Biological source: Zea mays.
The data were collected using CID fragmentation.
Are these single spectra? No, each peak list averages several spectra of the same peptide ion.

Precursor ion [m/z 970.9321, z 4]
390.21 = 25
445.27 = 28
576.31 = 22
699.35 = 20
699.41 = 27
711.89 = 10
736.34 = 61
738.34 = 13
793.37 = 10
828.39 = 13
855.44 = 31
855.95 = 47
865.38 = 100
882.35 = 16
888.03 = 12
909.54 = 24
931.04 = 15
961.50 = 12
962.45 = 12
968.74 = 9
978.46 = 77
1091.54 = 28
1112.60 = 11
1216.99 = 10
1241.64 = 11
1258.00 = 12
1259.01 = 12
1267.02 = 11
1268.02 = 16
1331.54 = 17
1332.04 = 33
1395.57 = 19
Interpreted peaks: y4 (445.27) | y5 +M (576.31) | y6 +C[Carbamidomethyl] (736.34) | y7 +E (865.38) | y8 +L (978.46) | y9 +L (1091.54) | b23²⁺ (1267.02) | b24²⁺ +E (1331.54) | b24³⁺ (888.03) | b25²⁺ +Q (1395.57) | b23-H2O²⁺ (1258.00) | b24²⁺ M+1 (1332.04)
Leading candidate: GLTAEESAHAQDYNFDHPDAFDTEQLLEC[Carbamidomethyl]MGQLK - weak, 60%